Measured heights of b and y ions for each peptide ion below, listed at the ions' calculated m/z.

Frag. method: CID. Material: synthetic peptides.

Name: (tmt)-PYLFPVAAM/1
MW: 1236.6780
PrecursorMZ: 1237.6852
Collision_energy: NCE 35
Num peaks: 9
488.254 1 y5
490.286 16 b2
603.370 41 b3
635.322 2 y6
750.439 100 b4
847.492 4 b5
946.560 27 b6
1017.597 41 b7
1088.634 51 b8

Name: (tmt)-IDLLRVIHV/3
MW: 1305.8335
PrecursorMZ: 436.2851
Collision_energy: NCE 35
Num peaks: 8
255.145 4 y2
420.779 5 b5++
425.287 27 y7++
458.281 25 b2
470.313 8 b6++
526.855 66 b7++
571.365 2 b3
595.385 100 b8++

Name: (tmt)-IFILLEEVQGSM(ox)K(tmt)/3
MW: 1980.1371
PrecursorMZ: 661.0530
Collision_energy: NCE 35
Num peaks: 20
305.675 4 y3++
334.186 6 y4++
376.276 71 y1
447.749 25 y6++
512.271 8 y7++
523.311 52 y2
576.792 6 y8++
603.407 69 b3
610.343 52 y3
633.334 37 y9++
667.365 100 y4
716.491 35 b4
746.418 4 y11++
795.423 90 y5
829.575 44 b5
894.492 6 y6
958.617 25 b6
1087.660 56 b7
1186.729 29 b8
1314.787 10 b9

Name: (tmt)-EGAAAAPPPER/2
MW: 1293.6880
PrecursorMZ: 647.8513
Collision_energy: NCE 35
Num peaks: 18
359.213 16 b1
401.214 3 y3
416.234 7 b2
440.238 5 y9++
487.271 18 b3
498.267 7 y4
558.308 25 b4
595.320 55 y5
629.346 42 b5
666.357 15 y6
700.383 100 b6
737.394 14 y7
797.435 7 b7
808.431 13 y8
879.468 5 y9
894.488 1 b8
936.490 22 y10
1120.584 12 b10

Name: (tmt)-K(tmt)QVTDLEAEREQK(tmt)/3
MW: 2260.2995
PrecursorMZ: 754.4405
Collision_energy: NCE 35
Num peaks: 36
358.247 3 b2++
376.276 7 y1
395.243 23 y4++
407.781 3 b3++
458.305 3 b4++
459.764 2 y5++
495.283 30 y6++
504.334 10 y2
515.818 32 b5++
559.804 4 y7++
572.361 6 b6++
587.428 9 b1
616.346 100 y8++
633.377 13 y3
636.882 11 b7++
672.400 7 b8++
673.859 4 y9++
715.487 6 b2
724.383 4 y10++
736.922 4 b9++
773.917 5 y11++
789.478 3 y4
814.555 10 b3
837.947 5 y12++
879.494 7 b11++
915.603 3 b4
943.523 10 b12++
989.558 4 y6
1030.630 75 b5
1118.600 2 y7
1143.714 3 b6
1231.684 9 y8
1272.756 12 b7
1343.793 2 b8
1447.759 1 y10
1472.836 5 b9

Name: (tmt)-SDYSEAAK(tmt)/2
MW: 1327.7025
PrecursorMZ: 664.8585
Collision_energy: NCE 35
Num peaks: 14
317.202 8 b1
376.276 27 y1
432.229 100 b2
447.313 25 y2
518.350 39 y3
595.292 20 b3
647.393 30 y4
682.325 13 b4
734.425 26 y5
811.367 41 b5
882.404 25 b6
897.488 98 y6
953.441 23 b7
1012.515 13 y7

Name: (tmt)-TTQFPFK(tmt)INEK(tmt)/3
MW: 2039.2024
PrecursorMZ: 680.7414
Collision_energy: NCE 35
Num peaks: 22
331.218 10 b1
376.276 43 y1
432.266 9 b2
505.318 14 y2
545.355 15 y5++
560.324 33 b3
619.361 40 y3
654.889 65 b7++
667.416 100 y7++
707.393 27 b4
711.431 33 b8++
732.445 30 y4
740.950 43 y8++
768.453 16 b9++
804.445 5 b5
832.974 46 b10++
855.503 44 y10++
951.514 5 b6
1089.703 2 y5
1236.772 1 y6
1308.772 1 b7
1333.824 4 y7

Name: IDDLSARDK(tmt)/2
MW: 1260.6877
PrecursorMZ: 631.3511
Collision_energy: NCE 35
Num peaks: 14
344.145 4 b3
376.276 20 y1
386.203 1 b7++
403.240 2 y5++
457.229 1 b4
459.782 70 y6++
491.303 8 y2
517.296 100 y7++
544.261 3 b5
574.809 2 y8++
615.298 3 b6
771.400 2 b7
805.473 2 y5
886.427 11 b8

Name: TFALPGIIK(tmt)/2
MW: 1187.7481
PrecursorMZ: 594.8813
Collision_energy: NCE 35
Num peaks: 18
249.123 7 b2
320.160 31 b3
376.276 13 y1
378.763 23 y5++
433.245 36 b4
435.305 8 y6++
470.823 3 y7++
489.360 24 y2
530.297 2 b5
544.357 2 y8++
587.319 2 b6
602.444 1 y3
659.465 3 y4
700.403 17 b7
756.518 100 y5
813.487 10 b8
869.602 2 y6
940.639 4 y7

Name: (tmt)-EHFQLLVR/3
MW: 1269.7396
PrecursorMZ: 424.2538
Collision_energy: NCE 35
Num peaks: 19
175.119 7 y1
248.639 14 b2++
274.187 9 y2
314.711 2 y5++
322.174 17 b3++
359.213 8 b1
386.203 93 b4++
387.271 36 y3
388.245 38 y6++
442.745 26 b5++
456.774 2 y7++
496.272 100 b2
499.287 13 b6++
500.355 80 y4
548.821 2 b7++
628.414 39 y5
643.340 18 b3
771.399 1 b4
775.482 5 y6

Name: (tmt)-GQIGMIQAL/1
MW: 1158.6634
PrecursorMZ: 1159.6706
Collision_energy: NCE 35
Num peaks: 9
415.250 12 b2
528.334 19 b3
585.356 25 b4
716.396 70 b5
745.428 1 y7
829.480 79 b6
873.486 1 y8
957.539 100 b7
1028.576 84 b8

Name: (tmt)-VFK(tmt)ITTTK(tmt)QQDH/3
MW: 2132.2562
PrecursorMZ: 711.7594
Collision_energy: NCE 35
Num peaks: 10
417.286 15 b3++
473.828 15 b4++
524.352 15 b5++
574.876 15 b6++
804.029 23 b8++
868.058 15 b9++
884.479 8 y5
903.020 31 y11++
932.087 15 b10++
989.601 100 b11++